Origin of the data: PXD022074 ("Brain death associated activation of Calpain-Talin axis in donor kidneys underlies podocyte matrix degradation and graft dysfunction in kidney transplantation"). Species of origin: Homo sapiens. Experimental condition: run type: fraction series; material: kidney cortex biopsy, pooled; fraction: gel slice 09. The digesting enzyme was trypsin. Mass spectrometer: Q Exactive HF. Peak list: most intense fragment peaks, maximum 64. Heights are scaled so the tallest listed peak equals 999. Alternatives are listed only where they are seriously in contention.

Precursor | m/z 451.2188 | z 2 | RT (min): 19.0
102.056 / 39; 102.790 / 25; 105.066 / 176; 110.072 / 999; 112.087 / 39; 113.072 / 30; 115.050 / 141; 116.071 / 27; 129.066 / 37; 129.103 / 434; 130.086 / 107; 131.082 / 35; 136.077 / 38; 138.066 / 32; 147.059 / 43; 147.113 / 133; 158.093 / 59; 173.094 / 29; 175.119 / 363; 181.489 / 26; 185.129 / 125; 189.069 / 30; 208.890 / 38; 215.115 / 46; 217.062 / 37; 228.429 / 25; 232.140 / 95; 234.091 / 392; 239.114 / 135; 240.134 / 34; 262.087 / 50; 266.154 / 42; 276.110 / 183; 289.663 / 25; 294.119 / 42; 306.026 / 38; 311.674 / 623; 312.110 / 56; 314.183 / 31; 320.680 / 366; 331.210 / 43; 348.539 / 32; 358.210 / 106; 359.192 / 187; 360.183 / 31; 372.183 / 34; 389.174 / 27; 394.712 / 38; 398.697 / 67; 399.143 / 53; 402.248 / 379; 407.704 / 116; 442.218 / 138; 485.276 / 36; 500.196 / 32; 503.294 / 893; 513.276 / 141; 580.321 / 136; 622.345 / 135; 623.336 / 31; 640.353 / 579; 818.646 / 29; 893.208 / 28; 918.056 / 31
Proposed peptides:
1. SC[+71.0371]HTAVGR (confidence 75%)
Ions assigned:
102.056 / 39 ?; 102.790 / 25 ?; 105.066 / 176 ?; 110.072 / 999 imm. H; 112.087 / 39 imm. R-NH3; 113.072 / 30 ?; 115.050 / 141 ?; 116.071 / 27 ?; 129.066 / 37 ?; 129.103 / 434 ?; 130.086 / 107 ?; 131.082 / 35 ?; 136.077 / 38 ?; 138.066 / 32 ?; 147.059 / 43 ?; 147.113 / 133 ?; 158.093 / 59 y1-NH3; 173.094 / 29 int(TA); 175.119 / 363 y1; 181.489 / 26 ?; 185.129 / 125 ?; 189.069 / 30 ?; 208.890 / 38 ?; 215.115 / 46 y2-NH3; 217.062 / 37 ?; 228.429 / 25 ?; 232.140 / 95 y2; 234.091 / 392 a2; 239.114 / 135 int(HT); 240.134 / 34 ?; 262.087 / 50 b2; 266.154 / 42 ?; 276.110 / 183 ?; 289.663 / 25 ?; 294.119 / 42 ?; 306.026 / 38 ?; 311.674 / 623 y6-H2O 2+; 312.110 / 56 ?; 314.183 / 31 y3-NH3; 320.680 / 366 y6 2+; 331.210 / 43 y3; 348.539 / 32 ?; 358.210 / 106 ?; 359.192 / 187 ?; 360.183 / 31 ?; 372.183 / 34 ?; 389.174 / 27 ?; 394.712 / 38 ?; 398.697 / 67 y7-H2O 2+; 399.143 / 53 b3; 402.248 / 379 y4; 407.704 / 116 y7 2+; 442.218 / 138 prec-H2O 2+; 485.276 / 36 ?; 500.196 / 32 b4; 503.294 / 893 y5; 513.276 / 141 ?; 580.321 / 136 ?; 622.345 / 135 y6-H2O; 623.336 / 31 ?; 640.353 / 579 y6; 818.646 / 29 ?; 893.208 / 28 ?; 918.056 / 31 ?